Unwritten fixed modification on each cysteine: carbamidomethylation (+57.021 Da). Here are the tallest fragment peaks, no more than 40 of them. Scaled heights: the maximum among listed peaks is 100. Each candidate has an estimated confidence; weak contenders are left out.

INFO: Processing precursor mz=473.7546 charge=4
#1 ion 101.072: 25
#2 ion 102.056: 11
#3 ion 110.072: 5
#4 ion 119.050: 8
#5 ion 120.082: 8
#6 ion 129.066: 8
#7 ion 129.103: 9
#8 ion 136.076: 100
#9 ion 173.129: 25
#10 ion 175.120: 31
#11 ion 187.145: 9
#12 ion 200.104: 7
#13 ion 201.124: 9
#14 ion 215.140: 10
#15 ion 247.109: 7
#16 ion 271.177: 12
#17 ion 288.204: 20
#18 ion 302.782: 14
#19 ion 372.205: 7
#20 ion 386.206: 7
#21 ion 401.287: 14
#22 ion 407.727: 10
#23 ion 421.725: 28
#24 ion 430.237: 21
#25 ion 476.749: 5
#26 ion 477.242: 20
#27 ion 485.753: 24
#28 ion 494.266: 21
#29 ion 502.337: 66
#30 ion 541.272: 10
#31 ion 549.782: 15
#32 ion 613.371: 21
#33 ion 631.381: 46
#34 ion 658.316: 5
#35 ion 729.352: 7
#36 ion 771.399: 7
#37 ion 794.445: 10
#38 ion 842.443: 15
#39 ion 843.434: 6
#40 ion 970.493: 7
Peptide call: KDREELAQQYETILR (very high, 99%)
PTMs: none
Elemental formula: C81H134N24O28
Matched intensity: 76%
Cleavages seen: 10 of 14
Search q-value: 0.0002
Observed mass: 1890.989 Da
Order not shown by the fragments: K1-E5
Assignments: immonium Q 101.072 | immonium E 102.056 | immonium Y 136.076 | y(1) 175.120 | int(TI-CO) 187.145 | int(AQ) 200.104 | int(TI) 215.140 | y(2)-NH3 271.177 | y(2) 288.204 | b(6)++ 386.206 | y(3) 401.287 | b(7)++ 421.725 | b(8)-H2O++ 476.749 | b(8)-NH3++ 477.242 | b(8)++ 485.753 | y(4) 502.337 | b(9)-NH3++ 541.272 | b(9)++ 549.782 | y(5)-H2O 613.371 | y(5) 631.381 | b(5) 658.316 | b(6) 771.399 | y(6) 794.445 | b(7) 842.443 | b(8) 970.493

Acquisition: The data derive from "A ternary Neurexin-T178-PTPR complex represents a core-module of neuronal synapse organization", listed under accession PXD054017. The study's record names Mus musculus and Rattus norvegicus. Enzymatic digestion was performed using trypsin. MS2 fragmentation method: HCD.